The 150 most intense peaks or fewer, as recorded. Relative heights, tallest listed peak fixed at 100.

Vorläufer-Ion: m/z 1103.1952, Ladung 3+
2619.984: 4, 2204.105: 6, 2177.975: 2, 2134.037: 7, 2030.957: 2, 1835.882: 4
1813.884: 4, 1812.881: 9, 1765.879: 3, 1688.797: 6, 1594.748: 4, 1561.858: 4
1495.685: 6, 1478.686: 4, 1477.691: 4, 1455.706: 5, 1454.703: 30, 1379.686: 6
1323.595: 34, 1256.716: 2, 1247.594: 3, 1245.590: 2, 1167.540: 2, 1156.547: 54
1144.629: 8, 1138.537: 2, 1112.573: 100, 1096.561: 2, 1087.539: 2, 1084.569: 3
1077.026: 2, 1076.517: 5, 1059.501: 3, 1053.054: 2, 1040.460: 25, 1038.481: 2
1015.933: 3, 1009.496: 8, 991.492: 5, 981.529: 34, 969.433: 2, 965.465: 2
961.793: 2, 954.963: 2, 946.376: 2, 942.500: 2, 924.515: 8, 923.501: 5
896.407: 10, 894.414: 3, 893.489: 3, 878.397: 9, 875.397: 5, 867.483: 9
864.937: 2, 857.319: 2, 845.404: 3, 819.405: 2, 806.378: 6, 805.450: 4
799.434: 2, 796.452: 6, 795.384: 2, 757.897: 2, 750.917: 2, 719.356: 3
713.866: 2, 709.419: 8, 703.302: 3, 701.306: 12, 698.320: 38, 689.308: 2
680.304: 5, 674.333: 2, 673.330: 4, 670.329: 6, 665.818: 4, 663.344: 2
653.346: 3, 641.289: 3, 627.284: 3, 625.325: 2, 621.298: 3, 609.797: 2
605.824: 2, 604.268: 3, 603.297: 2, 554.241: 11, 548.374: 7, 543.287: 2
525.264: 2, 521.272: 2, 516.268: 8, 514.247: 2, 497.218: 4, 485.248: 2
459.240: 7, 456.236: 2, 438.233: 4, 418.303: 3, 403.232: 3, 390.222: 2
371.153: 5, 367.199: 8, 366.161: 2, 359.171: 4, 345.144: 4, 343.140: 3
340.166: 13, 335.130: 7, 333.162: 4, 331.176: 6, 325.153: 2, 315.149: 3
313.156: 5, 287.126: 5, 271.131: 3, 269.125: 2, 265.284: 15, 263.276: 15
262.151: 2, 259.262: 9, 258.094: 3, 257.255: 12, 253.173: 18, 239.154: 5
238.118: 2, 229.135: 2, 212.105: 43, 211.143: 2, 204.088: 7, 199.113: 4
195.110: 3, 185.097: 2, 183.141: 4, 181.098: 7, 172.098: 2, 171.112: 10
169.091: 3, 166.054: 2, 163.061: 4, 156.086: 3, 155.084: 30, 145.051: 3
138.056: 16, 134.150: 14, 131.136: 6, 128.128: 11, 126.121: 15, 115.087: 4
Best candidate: (tmtpro)-LYQSAGGMPGGMPGGFPGGGAPPSGGASSGPTIE
Probability: 0.90
Molecular formula: C137[13C]7H220N36[15N]2O47S2
Precursor mass error: +0.8 ppm
Intensity explained: 44%
Bonds covered: 15 of 33
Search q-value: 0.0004
Peptide ends: one end was not made by the enzyme
Residues the ladder does not order: Y2-Q3, P9-M12, P13-F16, P17-A21, P23-S24, G25-S28, P31-E34
Labelled peaks: b8 (1112.573); y13 (1156.547); PGG internal (212.105); b7 (981.529); y16-H2O (1323.595); b12 (1454.703); reporter (126.121); reporter (134.150); reporter (128.128); b16 (1812.881); b5 (867.483); b6 (924.515); y5 (516.268); b3 (709.419); b21-H2O (2134.037); y4 (459.240); b4 (796.452); y18 (1495.685); reporter (131.136); y10 (875.397); b12 isotope (1455.706); PGGF internal (359.171); b16 isotope (1813.884); PGGMPG internal (497.218); y22-H2O (1835.882); y18-H2O (1477.691); y18-H2O isotope (1478.686); y12 (1059.501); b1 (418.303); y13-H2O (1138.537); PGGG internal (269.125); y26-H2O (2177.975); y6 (603.297)

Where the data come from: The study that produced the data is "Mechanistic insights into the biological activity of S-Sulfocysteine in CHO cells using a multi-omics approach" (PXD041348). The material is from Cricetulus griseus. Conditions of this sample: run type: fraction series; strain: CHO-K1 GS; material: cells; extract: tryptic peptides, high pH reversed-phase fraction; fraction: fraction 3. Digest: trypsin. Data acquired on timsTOF Pro.